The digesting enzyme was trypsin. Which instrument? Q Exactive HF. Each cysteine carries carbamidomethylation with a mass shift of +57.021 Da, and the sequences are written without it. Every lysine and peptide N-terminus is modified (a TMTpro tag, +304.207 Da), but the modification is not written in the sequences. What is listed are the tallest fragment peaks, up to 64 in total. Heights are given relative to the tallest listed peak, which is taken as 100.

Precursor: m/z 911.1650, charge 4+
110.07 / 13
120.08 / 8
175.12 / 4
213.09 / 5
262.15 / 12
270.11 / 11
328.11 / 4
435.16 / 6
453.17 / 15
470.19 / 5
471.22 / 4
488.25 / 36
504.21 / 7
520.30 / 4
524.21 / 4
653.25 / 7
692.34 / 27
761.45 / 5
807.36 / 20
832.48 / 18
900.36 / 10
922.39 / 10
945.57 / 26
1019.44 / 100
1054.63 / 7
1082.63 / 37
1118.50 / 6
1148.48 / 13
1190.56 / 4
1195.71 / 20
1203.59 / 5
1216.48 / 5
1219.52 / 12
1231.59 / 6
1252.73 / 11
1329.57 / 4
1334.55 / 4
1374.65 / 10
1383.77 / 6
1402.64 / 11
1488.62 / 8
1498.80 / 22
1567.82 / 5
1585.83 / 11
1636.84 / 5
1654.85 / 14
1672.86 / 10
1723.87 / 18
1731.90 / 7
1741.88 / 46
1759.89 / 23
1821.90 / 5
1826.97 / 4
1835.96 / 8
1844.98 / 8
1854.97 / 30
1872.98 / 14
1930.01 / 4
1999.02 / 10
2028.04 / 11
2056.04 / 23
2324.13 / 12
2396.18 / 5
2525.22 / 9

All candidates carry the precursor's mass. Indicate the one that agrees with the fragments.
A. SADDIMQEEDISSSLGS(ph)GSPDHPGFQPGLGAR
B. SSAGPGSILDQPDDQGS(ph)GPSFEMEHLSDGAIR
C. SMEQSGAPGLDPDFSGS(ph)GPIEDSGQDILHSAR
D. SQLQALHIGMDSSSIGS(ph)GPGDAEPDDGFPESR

It's D: SQLQALHIGMDSSSIGS(ph)GPGDAEPDDGFPESR.

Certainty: almost certain
What each peak is: y1 = 175.12; y2 = 262.15; y4 = 488.25; y6 = 692.34; y7 = 807.36; y8 = 922.39; y9 = 1019.44; y10 = 1148.48; y11 = 1219.52; y12 = 1334.55; y14 = 1488.62; b2 = 520.30; b4 = 761.45; b5 = 832.48; b6 = 945.57; b7 = 1082.63; b8 = 1195.71; b9 = 1252.73; b10 = 1383.77; b11 = 1498.80; b12 = 1585.83; b13 = 1672.86; b14 = 1759.89; b15 = 1872.98; b16 = 1930.01; y4-NH3 = 471.22; b12-H2O = 1567.82; b13-H2O = 1654.85; b14-H2O = 1741.88; b15-H2O = 1854.97; b17-H3PO4 = 1999.02; b18-H3PO4 = 2056.04; b22-H3PO4 = 2396.18; b23-H3PO4 = 2525.22; a7 = 1054.63; a14 = 1731.90; a15 = 1844.98; internal PD = 213.09; internal PGD = 270.11; internal PDD = 328.11; internal PGDAE = 470.19; H immonium = 110.07; F immonium = 120.08